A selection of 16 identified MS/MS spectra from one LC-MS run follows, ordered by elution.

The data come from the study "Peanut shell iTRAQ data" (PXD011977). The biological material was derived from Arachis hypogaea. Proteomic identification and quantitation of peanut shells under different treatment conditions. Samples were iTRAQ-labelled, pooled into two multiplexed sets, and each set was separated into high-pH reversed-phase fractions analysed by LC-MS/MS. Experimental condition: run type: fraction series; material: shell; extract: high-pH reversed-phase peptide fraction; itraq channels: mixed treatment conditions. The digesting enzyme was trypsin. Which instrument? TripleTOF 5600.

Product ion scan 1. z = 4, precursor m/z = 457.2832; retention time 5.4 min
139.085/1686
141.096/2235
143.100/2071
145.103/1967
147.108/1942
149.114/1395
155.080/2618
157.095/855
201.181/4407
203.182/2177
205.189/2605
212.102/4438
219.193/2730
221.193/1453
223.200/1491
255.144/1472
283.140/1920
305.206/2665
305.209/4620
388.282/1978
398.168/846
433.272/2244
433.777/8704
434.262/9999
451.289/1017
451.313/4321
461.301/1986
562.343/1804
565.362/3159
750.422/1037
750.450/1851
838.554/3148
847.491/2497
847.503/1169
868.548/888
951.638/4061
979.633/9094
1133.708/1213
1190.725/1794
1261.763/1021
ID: [iTRAQ8plex]-EK[iTRAQ8plex]LPGGANK[iTRAQ8plex]
P(correct): 99%
Fragment annotation: 451.313 (y1); 565.362 (y2); 750.450 (y5); 847.491 (y6); 434.262 (b1); 433.777 (b2++); 979.633 (b3); 1133.708 (b5); 1190.725 (b6); 1261.763 (b7); 838.554 (a2); 951.638 (a3); 155.080 (int. PG); 212.102 (int. PGG); 283.140 (int. PGGA); 305.209 (intact tag)

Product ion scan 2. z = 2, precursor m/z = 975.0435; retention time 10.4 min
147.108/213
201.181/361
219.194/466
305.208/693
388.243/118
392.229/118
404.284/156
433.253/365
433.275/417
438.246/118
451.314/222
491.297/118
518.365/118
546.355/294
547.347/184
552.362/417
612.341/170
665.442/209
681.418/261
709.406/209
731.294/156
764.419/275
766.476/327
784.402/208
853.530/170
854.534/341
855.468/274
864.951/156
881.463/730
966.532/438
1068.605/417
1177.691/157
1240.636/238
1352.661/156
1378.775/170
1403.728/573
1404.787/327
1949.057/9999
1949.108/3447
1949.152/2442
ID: [iTRAQ8plex]-QLYGDNTSTITK[iTRAQ8plex]
P(correct): 99%
Fragment annotation: 451.314 (y1); 552.362 (y2); 665.442 (y3); 853.530 (y5); 1068.605 (y7); 1403.728 (y10); 433.275 (b1); 546.355 (b2); 709.406 (b3); 881.463 (b5); 518.365 (a2); 681.418 (a3); 966.532 (precursor-NH3++); 1949.057 (precursor)

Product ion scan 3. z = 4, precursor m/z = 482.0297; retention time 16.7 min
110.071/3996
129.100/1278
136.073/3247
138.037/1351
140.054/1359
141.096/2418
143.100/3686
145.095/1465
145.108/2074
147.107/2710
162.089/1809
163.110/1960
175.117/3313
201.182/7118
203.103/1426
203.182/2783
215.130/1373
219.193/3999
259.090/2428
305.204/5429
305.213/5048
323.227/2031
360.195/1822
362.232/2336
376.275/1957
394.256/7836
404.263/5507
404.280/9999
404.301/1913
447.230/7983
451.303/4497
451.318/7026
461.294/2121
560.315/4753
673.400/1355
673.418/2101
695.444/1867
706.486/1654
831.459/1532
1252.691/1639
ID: [iTRAQ8plex]-VGVVDAHYEVTK[iTRAQ8plex]
P(correct): 90%
Fragment annotation: 451.318 (y1); 404.280 (b1); 461.294 (b2); 110.071 (immonium H); 136.073 (immonium Y); 305.213 (intact tag)

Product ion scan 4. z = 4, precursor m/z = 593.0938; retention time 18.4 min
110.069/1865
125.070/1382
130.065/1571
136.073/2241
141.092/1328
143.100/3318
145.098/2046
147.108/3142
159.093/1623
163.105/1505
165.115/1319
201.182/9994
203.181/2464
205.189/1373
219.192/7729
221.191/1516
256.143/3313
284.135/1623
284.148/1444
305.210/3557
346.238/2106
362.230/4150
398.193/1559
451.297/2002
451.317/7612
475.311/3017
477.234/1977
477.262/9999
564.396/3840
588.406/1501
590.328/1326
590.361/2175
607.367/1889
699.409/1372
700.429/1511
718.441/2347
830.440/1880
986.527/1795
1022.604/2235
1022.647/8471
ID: [iTRAQ8plex]-GDIK[iTRAQ8plex]PWNQEELK[iTRAQ8plex]
P(correct): 90%
Fragment annotation: 451.317 (y1); 564.396 (y2); 362.230 (b1); 477.262 (b2); 1022.647 (b4); 830.440 (b9-NH3++); 159.093 (immonium W); 305.210 (intact tag)

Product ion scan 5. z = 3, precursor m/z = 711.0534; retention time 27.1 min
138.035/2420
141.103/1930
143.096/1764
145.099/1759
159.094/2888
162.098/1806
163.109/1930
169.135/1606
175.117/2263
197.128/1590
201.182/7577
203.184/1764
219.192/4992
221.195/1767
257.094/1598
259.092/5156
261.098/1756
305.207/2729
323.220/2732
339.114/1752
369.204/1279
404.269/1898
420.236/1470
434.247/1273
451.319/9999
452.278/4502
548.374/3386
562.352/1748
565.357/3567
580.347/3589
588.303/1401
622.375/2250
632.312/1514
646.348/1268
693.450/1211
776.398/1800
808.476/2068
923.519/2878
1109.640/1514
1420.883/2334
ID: [iTRAQ8plex]-FLGTSGQNVDDLEK[iTRAQ8plex]
P(correct): 90%
Fragment annotation: 451.319 (y1); 693.450 (y3); 808.476 (y4); 452.278 (b1); 565.357 (b2); 622.375 (b3); 562.352 (y2-H2O)

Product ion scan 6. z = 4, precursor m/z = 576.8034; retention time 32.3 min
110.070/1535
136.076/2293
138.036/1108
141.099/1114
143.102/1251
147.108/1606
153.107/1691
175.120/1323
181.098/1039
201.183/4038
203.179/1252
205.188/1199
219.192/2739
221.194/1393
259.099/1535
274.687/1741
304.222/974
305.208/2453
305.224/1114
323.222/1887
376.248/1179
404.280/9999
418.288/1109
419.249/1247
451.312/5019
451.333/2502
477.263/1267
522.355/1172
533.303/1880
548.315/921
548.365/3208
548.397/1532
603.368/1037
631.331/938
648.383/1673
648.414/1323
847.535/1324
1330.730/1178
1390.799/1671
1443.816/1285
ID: [iTRAQ8plex]-VPFFSDDEDTPTTPK[iTRAQ8plex]
P(correct): 90%
Fragment annotation: 451.312 (y1); 548.365 (y2); 274.687 (y2++); 847.535 (y5); 404.280 (b1); 648.414 (b3)

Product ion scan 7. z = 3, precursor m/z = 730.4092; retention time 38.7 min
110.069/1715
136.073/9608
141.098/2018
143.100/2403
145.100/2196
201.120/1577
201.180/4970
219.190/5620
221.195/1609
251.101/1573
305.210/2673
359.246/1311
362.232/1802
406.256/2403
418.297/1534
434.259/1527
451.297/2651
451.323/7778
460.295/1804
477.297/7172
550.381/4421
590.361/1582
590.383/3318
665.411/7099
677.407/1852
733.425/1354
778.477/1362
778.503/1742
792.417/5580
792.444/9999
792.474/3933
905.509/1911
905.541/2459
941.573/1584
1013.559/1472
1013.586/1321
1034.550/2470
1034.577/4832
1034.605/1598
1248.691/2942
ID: [iTRAQ8plex]-TAISDIEVDYIDVK[iTRAQ8plex]
P(correct): 99%
Fragment annotation: 451.323 (y1); 550.381 (y2); 665.411 (y3); 778.503 (y4); 941.573 (y5); 406.256 (b1); 477.297 (b2); 590.383 (b3); 677.407 (b4); 792.444 (b5); 905.509 (b6); 1034.577 (b7); 136.073 (immonium Y)

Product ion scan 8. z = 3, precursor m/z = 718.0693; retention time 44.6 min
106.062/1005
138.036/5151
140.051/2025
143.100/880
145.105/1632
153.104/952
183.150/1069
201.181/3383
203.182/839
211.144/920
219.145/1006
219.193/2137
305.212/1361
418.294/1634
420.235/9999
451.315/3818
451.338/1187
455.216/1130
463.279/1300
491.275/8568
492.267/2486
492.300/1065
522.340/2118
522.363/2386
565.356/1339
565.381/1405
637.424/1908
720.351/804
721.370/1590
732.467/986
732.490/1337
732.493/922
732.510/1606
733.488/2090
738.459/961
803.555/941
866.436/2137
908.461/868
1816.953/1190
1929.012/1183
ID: [iTRAQ8plex]-LFIMGTQDGFTSVK[iTRAQ8plex]
P(correct): 90%
Fragment annotation: 451.315 (y1); 637.424 (y3); 738.459 (y4); 418.294 (b1); 565.356 (b2); 305.212 (intact tag)

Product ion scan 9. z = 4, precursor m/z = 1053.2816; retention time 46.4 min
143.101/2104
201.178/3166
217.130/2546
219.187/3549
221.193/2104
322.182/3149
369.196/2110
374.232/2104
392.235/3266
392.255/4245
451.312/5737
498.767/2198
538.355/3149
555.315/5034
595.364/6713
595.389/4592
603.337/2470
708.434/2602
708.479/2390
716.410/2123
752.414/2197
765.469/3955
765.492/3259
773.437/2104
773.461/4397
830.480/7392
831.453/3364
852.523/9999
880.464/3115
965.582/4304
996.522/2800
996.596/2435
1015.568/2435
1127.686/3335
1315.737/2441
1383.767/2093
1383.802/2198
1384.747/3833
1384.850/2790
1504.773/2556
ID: [iTRAQ8plex]-SPNLGGPSLSTMGVGGSAGSGFSSSNNDPFSSLSGIGSK[iTRAQ8plex]
P(correct): 90%
Fragment annotation: 451.312 (y1); 538.355 (y2); 595.364 (y3); 765.469 (y5); 852.523 (y6); 965.582 (y7); 1383.767 (y11); 392.235 (b1); 603.337 (b3); 716.410 (b4); 773.437 (b5); 830.480 (b6); 1315.737 (b11); 374.232 (y5-H2O++); 996.522 (b8-H2O)

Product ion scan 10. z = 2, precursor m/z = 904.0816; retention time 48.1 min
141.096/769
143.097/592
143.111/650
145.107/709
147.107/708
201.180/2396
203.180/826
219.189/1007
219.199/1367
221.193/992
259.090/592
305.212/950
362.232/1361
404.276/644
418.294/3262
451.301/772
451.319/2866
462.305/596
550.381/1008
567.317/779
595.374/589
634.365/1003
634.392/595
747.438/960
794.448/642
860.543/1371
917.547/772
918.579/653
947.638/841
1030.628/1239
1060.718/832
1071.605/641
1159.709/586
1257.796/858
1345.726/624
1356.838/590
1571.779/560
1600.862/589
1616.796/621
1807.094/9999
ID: [iTRAQ8plex]-LSELIGIQVVK[iTRAQ8plex]
P(correct): 99%
Fragment annotation: 451.319 (y1); 550.381 (y2); 1060.718 (y7); 418.294 (b1); 634.365 (b3); 860.543 (b5); 917.547 (b6); 1030.628 (b7); 1257.796 (b9); 1356.838 (b10); 305.212 (intact tag)

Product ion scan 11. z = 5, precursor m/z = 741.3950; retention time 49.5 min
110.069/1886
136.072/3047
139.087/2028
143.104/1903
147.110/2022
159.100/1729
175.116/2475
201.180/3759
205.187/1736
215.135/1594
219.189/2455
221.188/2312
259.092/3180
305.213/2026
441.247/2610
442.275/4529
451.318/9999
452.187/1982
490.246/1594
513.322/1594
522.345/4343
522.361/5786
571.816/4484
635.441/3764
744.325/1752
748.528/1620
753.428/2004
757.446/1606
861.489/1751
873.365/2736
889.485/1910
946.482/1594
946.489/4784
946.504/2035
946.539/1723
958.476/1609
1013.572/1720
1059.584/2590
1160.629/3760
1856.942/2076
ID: [iTRAQ8plex]-HAFTQGITFFDTADIYGSNHANELLLAK[iTRAQ8plex]
P(correct): 90%
Fragment annotation: 451.318 (y1); 522.361 (y2); 635.441 (y3); 748.528 (y4); 757.446 (y11++); 442.275 (b1); 889.485 (b5); 946.504 (b6); 1059.584 (b7); 1160.629 (b8); 1856.942 (b14); 571.816 (b8-H2O++); 861.489 (a5); 452.187 (int. HANE); 110.069 (immonium H); 305.213 (intact tag)

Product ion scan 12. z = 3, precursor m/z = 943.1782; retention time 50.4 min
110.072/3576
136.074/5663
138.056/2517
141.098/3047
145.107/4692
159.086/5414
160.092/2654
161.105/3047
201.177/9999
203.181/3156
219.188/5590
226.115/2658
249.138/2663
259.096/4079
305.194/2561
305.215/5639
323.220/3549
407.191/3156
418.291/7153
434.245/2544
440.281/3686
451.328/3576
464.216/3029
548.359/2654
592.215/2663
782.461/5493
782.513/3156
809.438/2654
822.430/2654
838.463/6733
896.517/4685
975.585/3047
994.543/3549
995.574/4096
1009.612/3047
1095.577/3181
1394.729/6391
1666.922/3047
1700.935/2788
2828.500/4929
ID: [iTRAQ8plex]-LSFADGVWVDHSLSLNPSFK[iTRAQ8plex]
P(correct): 90%
Fragment annotation: 782.461 (y4); 896.517 (y5); 1009.612 (y6); 418.291 (b1); 838.463 (b5); 994.543 (b7); 1394.729 (b10); 110.072 (immonium H); 305.215 (intact tag)

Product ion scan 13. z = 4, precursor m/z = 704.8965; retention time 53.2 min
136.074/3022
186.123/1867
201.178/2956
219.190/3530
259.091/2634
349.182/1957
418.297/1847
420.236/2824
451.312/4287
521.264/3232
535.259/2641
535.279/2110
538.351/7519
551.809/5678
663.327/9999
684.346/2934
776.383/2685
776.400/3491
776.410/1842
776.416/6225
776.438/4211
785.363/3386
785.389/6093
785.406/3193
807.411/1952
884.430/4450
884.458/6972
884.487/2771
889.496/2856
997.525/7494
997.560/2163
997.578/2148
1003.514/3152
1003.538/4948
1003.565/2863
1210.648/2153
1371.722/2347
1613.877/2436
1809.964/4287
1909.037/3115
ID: [iTRAQ8plex]-LAC[Carbamidomethyl]VNWVSHLEPVVAEGLSK[iTRAQ8plex]
P(correct): 90%
Fragment annotation: 451.312 (y1); 538.351 (y2); 418.297 (b1); 1371.722 (b9); 807.411 (b11++); 1809.964 (b13); 1909.037 (b14)

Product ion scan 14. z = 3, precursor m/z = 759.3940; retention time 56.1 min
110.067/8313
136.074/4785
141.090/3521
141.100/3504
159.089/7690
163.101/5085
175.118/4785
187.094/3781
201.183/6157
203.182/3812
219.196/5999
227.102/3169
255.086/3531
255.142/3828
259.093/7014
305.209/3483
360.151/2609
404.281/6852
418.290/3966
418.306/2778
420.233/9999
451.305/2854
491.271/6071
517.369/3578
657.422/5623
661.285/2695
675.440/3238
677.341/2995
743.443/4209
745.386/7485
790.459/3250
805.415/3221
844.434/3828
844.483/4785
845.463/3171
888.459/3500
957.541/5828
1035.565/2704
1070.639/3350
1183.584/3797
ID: [iTRAQ8plex]-DAWAGTFEHIVGELSSPR
P(correct): 90%
Fragment annotation: 175.118 (y1); 745.386 (y7); 957.541 (y9); 420.233 (b1); 491.271 (b2); 805.415 (b5); 255.142 (y2-NH3); 677.341 (y12-NH3++); 888.459 (b6-H2O); 159.089 (immonium W)

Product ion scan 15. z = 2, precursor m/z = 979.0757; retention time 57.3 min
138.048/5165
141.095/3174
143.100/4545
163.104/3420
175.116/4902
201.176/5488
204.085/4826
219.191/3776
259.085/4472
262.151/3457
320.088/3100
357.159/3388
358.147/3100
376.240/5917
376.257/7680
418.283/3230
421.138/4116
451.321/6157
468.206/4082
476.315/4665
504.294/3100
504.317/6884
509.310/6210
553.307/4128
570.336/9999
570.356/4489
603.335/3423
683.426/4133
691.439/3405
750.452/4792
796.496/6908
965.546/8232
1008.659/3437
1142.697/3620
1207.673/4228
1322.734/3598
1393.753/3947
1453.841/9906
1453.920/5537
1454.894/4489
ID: [iTRAQ8plex]-AQPTIDVVLLLSEVR
P(correct): 90%
Fragment annotation: 175.116 (y1); 603.335 (y5); 1142.697 (y10); 1453.841 (y13); 376.257 (b1); 504.317 (b2); 476.315 (a2)

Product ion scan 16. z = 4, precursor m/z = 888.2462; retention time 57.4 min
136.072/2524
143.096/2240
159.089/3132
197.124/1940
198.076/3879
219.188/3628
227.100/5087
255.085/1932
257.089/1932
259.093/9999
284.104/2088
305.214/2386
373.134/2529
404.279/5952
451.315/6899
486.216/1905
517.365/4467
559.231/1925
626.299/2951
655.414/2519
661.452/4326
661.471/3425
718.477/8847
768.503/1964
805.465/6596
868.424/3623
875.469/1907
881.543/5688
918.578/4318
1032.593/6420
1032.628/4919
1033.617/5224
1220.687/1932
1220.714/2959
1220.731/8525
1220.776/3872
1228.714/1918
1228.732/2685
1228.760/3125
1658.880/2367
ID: [iTRAQ8plex]-VISSNLNPVWNEEIMLSVPEIYGPIK[iTRAQ8plex]
P(correct): 90%
Fragment annotation: 451.315 (y1); 661.452 (y3); 718.477 (y4); 881.543 (y5); 1220.714 (y8); 404.279 (b1); 517.365 (b2); 805.465 (b5); 1032.593 (b7); 1228.714 (b9); 373.134 (int. NEE); 486.216 (int. NEEI); 159.089 (immonium W); 305.214 (intact tag)